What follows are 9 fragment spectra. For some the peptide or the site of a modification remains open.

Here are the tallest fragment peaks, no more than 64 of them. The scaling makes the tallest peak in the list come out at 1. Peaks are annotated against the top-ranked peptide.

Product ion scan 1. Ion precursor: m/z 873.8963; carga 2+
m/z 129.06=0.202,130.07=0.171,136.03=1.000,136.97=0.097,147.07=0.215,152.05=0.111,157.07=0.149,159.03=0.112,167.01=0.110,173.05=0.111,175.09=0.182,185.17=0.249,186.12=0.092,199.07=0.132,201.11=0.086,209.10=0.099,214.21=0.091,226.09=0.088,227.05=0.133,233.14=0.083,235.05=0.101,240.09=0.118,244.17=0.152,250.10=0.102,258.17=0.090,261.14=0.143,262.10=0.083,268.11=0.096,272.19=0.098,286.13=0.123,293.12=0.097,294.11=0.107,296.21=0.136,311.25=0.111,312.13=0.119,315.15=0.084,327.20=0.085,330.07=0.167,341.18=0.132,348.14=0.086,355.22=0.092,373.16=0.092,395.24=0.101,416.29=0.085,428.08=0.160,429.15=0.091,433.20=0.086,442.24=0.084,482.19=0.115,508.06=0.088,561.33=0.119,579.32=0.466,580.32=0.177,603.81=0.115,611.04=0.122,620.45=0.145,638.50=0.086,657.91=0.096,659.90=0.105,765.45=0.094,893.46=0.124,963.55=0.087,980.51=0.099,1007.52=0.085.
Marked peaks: -
Sequences that fit: no reliable match
Observed mass: 1745.778 Da

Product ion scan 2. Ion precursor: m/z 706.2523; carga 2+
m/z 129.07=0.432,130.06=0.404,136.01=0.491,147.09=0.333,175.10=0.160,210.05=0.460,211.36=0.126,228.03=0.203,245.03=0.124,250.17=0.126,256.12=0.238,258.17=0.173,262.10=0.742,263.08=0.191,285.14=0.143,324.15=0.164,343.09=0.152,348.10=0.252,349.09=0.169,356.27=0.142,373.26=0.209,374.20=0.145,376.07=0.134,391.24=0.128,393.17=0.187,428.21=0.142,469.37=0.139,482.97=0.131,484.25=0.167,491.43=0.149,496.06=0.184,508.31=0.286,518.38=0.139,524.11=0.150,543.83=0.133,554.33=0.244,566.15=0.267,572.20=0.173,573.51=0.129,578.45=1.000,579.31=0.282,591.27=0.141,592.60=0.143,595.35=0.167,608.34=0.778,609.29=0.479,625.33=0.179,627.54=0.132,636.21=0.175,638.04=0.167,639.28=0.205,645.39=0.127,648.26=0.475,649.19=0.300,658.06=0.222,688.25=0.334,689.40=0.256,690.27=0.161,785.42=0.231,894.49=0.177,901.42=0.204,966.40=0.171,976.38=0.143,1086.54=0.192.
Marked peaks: {"y1-H2O": 129.07, "y1": 147.09, "b3-H3PO4": 228.03, "y2-NH3": 245.03, "y2": 262.10, "b4-H3PO4": 343.09, "y3": 391.24, "y7^2": 393.17, "a5": 484.25, "y10^2": 543.83, "y11-H3PO4^2": 578.45, "y5": 591.27, "y6": 648.26, "y7": 785.42, "y10": 1086.54}
Sequences that fit: {"ASS(ph)DADHGAEEDK": 0.90, "AS(ph)SDADHGAEEDK": 0.05}
These differ only in where the modification sits.
Calculated monoisotopic mass: 1410.4936 Da | Protein: Protein Aster-A (Gramd1a, Q8VEF1) | Observed mass: 1410.490 Da

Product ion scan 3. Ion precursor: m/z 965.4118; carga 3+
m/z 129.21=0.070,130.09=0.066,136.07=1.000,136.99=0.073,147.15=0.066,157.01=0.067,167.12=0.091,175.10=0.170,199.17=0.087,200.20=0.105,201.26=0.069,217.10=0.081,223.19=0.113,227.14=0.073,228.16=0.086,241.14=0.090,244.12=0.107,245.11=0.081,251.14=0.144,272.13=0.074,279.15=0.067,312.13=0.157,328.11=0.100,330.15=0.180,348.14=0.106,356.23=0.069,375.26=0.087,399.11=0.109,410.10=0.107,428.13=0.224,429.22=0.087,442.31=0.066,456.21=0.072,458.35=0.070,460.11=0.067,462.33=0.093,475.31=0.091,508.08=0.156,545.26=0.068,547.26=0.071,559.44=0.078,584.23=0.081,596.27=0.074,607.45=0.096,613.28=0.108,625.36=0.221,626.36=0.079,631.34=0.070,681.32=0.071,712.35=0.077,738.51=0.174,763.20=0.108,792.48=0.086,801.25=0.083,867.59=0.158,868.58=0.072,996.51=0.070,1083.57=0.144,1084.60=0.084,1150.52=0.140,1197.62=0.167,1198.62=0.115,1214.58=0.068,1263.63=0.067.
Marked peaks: -
Sequences that fit: no reliable match
Observed mass: 2893.214 Da

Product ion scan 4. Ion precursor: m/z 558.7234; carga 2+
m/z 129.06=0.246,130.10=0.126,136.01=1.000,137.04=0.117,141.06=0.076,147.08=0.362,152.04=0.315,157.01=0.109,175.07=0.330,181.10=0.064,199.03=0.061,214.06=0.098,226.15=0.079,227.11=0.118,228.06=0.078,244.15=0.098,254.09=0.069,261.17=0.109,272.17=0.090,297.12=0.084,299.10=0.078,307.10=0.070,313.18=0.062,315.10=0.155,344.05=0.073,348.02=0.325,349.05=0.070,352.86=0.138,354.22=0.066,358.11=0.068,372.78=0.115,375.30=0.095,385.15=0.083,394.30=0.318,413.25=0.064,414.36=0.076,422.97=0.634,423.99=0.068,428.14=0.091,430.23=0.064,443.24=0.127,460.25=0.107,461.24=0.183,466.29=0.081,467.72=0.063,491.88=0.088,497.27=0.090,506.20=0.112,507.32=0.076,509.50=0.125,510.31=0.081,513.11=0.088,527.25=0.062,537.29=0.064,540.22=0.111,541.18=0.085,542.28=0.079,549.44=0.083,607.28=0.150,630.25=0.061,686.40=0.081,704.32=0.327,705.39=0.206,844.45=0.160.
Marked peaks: {"y1-H2O": 129.06, "y1 or a2": 147.08, "b2-H2O": 157.01, "b2": 175.07, "b3-H2O": 214.06, "y3-NH3": 244.15, "y3": 261.17, "b4-H3PO4": 315.10, "y7^2": 352.86, "y4-NH3": 358.11, "y4": 375.30, "a4": 385.15, "y8-H3PO4^2": 394.30, "y9-H3PO4^2": 422.97, "y8^2": 443.24, "y10-H3PO4^2": 466.29, "y5": 506.20, "y6": 607.28, "y7": 704.32, "y9-H3PO4": 844.45}
Sequences that fit: {"SSGT(ph)PTMNGGK": 0.99}
Calculated monoisotopic mass: 1115.4318 Da | Protein: Fibroblast growth factor 12 (Fgf12, P61329) | Observed mass: 1115.432 Da

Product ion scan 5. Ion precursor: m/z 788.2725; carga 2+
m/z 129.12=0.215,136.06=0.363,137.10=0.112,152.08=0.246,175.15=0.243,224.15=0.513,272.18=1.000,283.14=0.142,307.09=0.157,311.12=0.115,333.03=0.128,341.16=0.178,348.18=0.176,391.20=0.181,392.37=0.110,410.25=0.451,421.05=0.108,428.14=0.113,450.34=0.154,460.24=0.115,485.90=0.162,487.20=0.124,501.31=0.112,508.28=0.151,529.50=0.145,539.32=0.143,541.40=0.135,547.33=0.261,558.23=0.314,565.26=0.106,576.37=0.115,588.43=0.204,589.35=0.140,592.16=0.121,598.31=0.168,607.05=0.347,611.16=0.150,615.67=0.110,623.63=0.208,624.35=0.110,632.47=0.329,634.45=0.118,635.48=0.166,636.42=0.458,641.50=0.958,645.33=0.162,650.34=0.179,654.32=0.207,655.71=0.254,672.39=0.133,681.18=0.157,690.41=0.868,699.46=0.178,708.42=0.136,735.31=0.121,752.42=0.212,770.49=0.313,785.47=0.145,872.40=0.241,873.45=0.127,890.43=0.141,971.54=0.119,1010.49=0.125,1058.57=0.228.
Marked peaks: {"y1": 175.15, "b3-H3PO4": 224.15, "y2": 272.18, "b4-H3PO4": 311.12, "y3-H3PO4": 341.16, "b4-H2O": 391.20, "b5-H3PO4": 410.25, "y4-H3PO4": 428.14, "b5": 508.28, "y5-H3PO4": 565.26, "y5-H2O": 645.33}
Sequences that fit: {"S(ph)PGSVST(ph)HHSS(ph)PR": 0.50, "S(ph)PGSVS(ph)THHSS(ph)PR": 0.30, "S(ph)PGS(ph)VSTHHSS(ph)PR": 0.10}
These differ only in where the modification sits.
Protein: Membrane-associated guanylate kinase, WW and PDZ domain-containing protein 2 (Magi2, Q9WVQ1) | Observed mass: 1574.530 Da

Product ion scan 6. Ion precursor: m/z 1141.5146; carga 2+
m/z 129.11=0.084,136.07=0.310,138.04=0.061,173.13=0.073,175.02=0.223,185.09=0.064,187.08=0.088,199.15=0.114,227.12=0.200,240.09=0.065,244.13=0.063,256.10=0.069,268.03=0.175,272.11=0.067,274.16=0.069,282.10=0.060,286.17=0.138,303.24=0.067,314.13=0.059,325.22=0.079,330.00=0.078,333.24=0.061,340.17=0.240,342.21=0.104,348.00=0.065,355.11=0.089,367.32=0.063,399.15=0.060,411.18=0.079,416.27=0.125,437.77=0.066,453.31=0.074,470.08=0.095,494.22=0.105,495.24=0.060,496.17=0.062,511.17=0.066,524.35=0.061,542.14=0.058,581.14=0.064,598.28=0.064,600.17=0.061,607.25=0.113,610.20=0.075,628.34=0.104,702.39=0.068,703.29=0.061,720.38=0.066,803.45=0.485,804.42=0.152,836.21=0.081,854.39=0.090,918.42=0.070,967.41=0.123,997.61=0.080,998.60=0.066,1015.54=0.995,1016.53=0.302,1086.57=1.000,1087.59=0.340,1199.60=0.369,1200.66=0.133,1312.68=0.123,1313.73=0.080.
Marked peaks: {"y1": 175.02, "b3-H2O": 256.10, "b3": 274.16, "y2-NH3": 286.17, "y2": 303.24, "a4": 333.24, "y3-NH3": 399.15, "y3": 416.27, "y5-NH3": 598.28, "y6": 702.39, "y7": 803.45, "y7+i": 804.42, "y8": 918.42, "y9": 1015.54, "y9+i": 1016.53, "y10": 1086.57, "y10+i": 1087.59, "y11": 1199.60, "y11+i": 1200.66, "y12": 1312.68, "y12+i": 1313.73}
Sequences that fit: {"GTDSTS(ph)DPELIAPDTSQALQR": 0.45, "GTDS(ph)TSDPELIAPDTSQALQR": 0.30, "GTDST(ph)SDPELIAPDTSQALQR": 0.15, "GT(ph)DSTSDPELIAPDTSQALQR": 0.05}
These differ only in where the modification sits.
Protein: NAC-alpha domain-containing protein 1 (Nacad, Q5SWP3) | Observed mass: 2281.015 Da

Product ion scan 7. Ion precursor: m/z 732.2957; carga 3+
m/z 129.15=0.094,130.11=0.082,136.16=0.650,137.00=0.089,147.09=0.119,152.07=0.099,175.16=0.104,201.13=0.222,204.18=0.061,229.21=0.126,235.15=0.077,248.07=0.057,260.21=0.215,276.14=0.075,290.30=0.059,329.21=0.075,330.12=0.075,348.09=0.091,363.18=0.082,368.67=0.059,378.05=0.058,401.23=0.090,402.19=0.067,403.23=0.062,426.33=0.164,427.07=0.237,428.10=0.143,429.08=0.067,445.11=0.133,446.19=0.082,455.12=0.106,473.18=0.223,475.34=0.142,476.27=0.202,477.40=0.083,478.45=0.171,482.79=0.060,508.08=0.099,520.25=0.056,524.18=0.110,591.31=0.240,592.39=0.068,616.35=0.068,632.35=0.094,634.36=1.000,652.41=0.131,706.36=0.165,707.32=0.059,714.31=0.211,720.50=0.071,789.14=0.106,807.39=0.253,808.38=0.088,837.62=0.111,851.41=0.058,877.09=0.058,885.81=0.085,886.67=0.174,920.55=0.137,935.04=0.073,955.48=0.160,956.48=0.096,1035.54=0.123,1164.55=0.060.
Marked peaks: {"y1": 175.16, "a2": 201.13, "b2": 229.21, "y2": 276.14, "y3": 363.18, "y4": 476.27, "y4+i": 477.40, "y5": 591.31, "y5+i": 592.39, "y6": 706.36, "y6+i": 707.32, "y7": 807.39, "y7+i": 808.38, "b14-H2O^2": 851.41, "y15-H3PO4^2 or y14^2": 886.67, "y8": 920.55, "y16-H3PO4^2": 935.04, "y9": 1035.54, "y10": 1164.55}
Sequences that fit: {"VEPPHS(ph)S(ph)HEDLTDDLSTR": 0.99}
Calculated monoisotopic mass: 2193.8617 Da | Protein: Transmembrane protein 94 (Tmem94, Q7TSH8) | Observed mass: 2193.865 Da

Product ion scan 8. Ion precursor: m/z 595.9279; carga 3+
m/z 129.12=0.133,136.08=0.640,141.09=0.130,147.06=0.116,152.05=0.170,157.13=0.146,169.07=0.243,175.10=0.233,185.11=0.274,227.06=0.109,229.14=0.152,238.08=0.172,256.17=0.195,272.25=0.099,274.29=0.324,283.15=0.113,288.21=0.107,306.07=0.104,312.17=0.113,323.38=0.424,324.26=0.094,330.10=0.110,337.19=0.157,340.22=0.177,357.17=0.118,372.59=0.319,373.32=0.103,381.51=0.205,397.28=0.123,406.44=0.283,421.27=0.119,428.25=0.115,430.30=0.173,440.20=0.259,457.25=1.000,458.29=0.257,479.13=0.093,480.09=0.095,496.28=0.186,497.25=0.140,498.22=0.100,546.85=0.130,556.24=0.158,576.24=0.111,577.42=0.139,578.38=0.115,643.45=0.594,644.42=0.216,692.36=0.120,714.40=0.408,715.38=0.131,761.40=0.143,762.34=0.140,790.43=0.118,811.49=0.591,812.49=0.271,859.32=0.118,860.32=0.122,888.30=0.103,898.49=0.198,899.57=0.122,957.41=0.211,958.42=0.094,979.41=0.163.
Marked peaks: {"a1": 129.12, "b2^2": 136.08, "y1-H2O": 157.13, "y1": 175.10, "y4^2": 229.14, "b3-H3PO4": 340.22, "y8^2": 406.44, "y4-NH3": 440.20, "y4": 457.25, "y4+i": 458.29, "y5": 556.24, "y6": 643.45, "y6+i": 644.42, "y7": 714.40, "y7+i": 715.38, "b7-H3PO4": 790.43, "y8": 811.49, "y8+i": 812.49, "a7": 860.32, "b7": 888.30, "y9": 898.49, "y9+i": 899.57}
Sequences that fit: {"RNS(ph)SS(ph)PVSPASVPGQR": 0.55, "RNSS(ph)S(ph)PVSPASVPGQR": 0.25, "RNS(ph)S(ph)SPVSPASVPGQR": 0.15}
These differ only in where the modification sits.
Protein: Probable E3 ubiquitin-protein ligase IRF2BPL (Irf2bpl, Q8K3X4) | Observed mass: 1784.762 Da

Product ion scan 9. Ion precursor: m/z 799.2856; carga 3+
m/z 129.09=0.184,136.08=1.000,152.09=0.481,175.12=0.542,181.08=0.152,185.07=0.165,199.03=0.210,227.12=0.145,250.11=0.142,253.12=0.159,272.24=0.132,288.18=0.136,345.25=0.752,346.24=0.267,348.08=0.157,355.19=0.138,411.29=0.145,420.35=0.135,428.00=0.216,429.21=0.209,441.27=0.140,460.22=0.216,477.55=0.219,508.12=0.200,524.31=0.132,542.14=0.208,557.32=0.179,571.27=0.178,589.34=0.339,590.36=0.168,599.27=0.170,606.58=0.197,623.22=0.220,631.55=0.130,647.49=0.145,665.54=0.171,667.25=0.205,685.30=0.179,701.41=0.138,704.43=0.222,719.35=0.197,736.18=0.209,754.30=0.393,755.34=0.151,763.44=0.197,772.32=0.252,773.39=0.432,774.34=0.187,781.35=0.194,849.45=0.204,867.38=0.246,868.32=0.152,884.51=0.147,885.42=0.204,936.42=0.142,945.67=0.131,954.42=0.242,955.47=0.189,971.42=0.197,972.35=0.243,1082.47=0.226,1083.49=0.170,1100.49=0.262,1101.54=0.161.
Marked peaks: {"y1": 175.12, "b2-H2O": 227.12, "y2": 288.18, "y3": 345.25, "y4": 460.22, "y5": 589.34, "y5+i": 590.36, "b6-H2O": 667.25, "b6": 685.30, "y6": 704.43, "b7-H2O or b13-H2O^2": 754.30, "b13^2": 763.44, "b7": 772.32, "y7-H3PO4": 773.39, "y7-H3PO4+i": 774.34, "b8-H2O": 867.38, "b8-H2O+i": 868.32, "b8": 885.42, "b9-H2O": 954.42, "b9-H2O+i": 955.47, "b9": 972.35, "b10-H2O": 1082.47, "b10-H2O+i": 1083.49, "b10": 1100.49, "b10+i": 1101.54}
Sequences that fit: {"EDSTHDSLSQES(ph)ES(ph)DEDGIR": 0.98}
Calculated monoisotopic mass: 2394.8374 Da | Protein: RNA polymerase II-associated protein 3 (Rpap3, Q9D706) | Observed mass: 2394.835 Da

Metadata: Sample from Mus musculus. These spectra were measured on Orbitrap Fusion Lumos. Expect fragment mass errors of up to 0.5 m/z.